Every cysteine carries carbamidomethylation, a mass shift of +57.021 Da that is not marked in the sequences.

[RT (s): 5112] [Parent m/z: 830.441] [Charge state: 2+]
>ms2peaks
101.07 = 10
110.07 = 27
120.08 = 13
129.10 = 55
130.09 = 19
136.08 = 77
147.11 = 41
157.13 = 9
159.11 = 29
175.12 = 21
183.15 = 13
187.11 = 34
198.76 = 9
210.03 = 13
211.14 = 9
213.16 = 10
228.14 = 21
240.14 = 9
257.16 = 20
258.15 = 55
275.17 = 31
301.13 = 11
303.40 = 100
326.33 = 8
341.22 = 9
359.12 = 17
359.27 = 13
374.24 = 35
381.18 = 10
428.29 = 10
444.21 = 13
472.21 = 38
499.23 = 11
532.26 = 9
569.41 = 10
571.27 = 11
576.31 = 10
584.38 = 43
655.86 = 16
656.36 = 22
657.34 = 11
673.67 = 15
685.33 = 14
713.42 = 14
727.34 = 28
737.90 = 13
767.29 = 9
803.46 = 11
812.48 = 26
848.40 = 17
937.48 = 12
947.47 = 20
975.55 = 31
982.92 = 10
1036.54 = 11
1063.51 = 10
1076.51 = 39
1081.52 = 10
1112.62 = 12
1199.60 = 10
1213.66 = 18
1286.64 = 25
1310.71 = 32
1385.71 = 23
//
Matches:
1. SVYPTHYVEPIVQK (prob. 0.99)
PTMs: none
Elemental formula: C78H118N18O22
Calculated mass: 1658.8668 Da
Share of listed intensity explained: 68%
Bonds covered: 11 of 13
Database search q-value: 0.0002
Protein: Small ribosomal subunit protein uS7m (mRpS7, Q9VKX4)
Protein positions: 21-34
Measured neutral mass: 1658.867 Da
Termini: one end was not made by the enzyme
Stretches of unproven order: S1-V2, P10-I11
Fragment assignments:
101.07 imm(Q)
110.07 imm(H)
129.10 y1-H2O
130.09 y1-NH3
136.08 imm(Y)
147.11 y1
159.11 a2
183.15 int PI-CO
187.11 b2
211.14 int PI
213.16 int IV
228.14 int VQ
257.16 y2-H2O
258.15 y2-NH3
275.17 y2
301.13 int HY
341.22 int IVQ
374.24 y3
499.23 int YPTH
584.38 y5
655.86 y11(2+)
656.36 y11(2+) iso1
657.34 a6
685.33 b6
713.42 y6
727.34 int PTHYVE
812.48 y7
848.40 b7
947.47 b8
975.55 y8
1076.51 b9
1112.62 y9
1213.66 y10
1286.64 b11
1310.71 y11
1385.71 b12

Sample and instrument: The sample was taken from Drosophila melanogaster. Proteolysis was carried out with trypsin. The data were collected using HCD fragmentation.